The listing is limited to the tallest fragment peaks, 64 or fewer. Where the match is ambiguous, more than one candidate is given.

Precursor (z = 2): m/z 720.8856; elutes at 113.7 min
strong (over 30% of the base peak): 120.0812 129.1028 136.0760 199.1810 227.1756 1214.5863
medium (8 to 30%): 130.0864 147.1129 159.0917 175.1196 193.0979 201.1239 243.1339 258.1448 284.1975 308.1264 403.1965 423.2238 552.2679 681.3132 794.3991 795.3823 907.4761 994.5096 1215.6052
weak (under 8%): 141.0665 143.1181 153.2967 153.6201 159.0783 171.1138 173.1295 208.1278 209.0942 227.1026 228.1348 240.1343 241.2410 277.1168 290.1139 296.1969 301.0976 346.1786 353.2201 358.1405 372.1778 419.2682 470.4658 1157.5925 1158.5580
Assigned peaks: 120.0812 -> immonium F; 129.1028 -> y1-H2O; 130.0864 -> y1-NH3; 136.0760 -> immonium Y; 143.1181 -> int(LG-CO); 147.1129 -> y1; 171.1138 -> int(LG); 173.1295 -> int(SI-CO); 199.1810 -> a2; 201.1239 -> int(SI); 227.1756 -> b2; 243.1339 -> int(LE); 258.1448 -> y2-H2O; 277.1168 -> int(EF); 284.1975 -> b3; 290.1139 -> int(GYS-H2O); 308.1264 -> int(GYS); 372.1778 -> int(LEE); 423.2238 -> y3; 552.2679 -> y4; 681.3132 -> y5; 794.3991 -> y6; 907.4761 -> y7; 994.5096 -> y8; 1214.5863 -> y10
Shortlist:
#1 ILGYSILEEFEK	0.99
Chemical formula: C68H105N13O21
Theoretical neutral mass: 1439.7548 Da
Cleavages seen: 9 of 11
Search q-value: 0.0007
Observed mass: 1439.757 Da

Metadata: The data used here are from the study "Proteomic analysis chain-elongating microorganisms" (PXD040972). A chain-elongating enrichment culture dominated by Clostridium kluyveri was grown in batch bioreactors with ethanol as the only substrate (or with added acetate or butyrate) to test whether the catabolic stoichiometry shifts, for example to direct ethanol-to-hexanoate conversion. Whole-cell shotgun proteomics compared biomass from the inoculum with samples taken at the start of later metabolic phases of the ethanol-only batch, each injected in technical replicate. Sample details: organism: Clostridium kluyveri-dominated enrichment culture; material: cell pellet; medium: mineral medium. Peptides were generated by digestion with trypsin. Recorded with HCD fragmentation (instrument: Q Exactive).